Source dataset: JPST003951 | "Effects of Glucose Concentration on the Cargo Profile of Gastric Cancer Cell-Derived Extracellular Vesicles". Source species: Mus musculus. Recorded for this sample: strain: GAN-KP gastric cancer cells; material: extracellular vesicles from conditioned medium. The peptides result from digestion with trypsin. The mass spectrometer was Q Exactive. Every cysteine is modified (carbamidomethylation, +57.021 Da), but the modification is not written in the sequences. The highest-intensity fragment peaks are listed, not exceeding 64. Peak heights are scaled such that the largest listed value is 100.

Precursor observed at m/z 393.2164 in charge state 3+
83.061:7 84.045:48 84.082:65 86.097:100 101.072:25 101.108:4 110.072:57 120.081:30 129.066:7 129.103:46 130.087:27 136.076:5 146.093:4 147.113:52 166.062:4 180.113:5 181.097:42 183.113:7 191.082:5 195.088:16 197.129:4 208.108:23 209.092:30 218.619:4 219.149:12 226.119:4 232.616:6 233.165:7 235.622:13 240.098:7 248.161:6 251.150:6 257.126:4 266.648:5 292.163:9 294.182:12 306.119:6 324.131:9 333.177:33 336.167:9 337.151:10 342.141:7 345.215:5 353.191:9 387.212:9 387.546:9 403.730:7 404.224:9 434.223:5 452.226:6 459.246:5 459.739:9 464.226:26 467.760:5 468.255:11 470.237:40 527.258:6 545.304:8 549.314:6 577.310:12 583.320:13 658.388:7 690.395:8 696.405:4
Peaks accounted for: y1 +K (147.113), y3 +GE (333.177), y4 +H (470.237), y4++ (235.622), y5 +I (583.320), y5++ (292.163), y6 +I (696.405), b2 +QP (226.119), y1-H2O (129.103), y1-NH3 (130.087), y4-H2O (452.226), y7-H2O++ (403.730), y7-NH3++ (404.224), y8-H2O++ (467.760), y8-NH3++ (468.255), b2-H2O (208.108), b2-NH3 (209.092), b3-H2O (336.167), b3-NH3 (337.151), b4-H2O (464.226), b5-H2O (577.310), b6-H2O (690.395), a1 (101.072), prec-H2O+++ (387.212), int HG (195.088), int IH (251.150), int QQ (257.126), int HGE-H2O (306.119), int HGE (324.131), immonium E-H2O (84.045), immonium K-NH3 (84.082), immonium L/I (86.097), immonium K (101.108), immonium H (110.072), prec-H2O+++ isotope (387.546)
Interpretation: QPQQIIHGEK, probability 0.99
PTMs: none
Calculated mass: 1176.6251 Da
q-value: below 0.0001
Source protein: Integrin alpha-3 (Itga3, Q62470)
Location: 413-422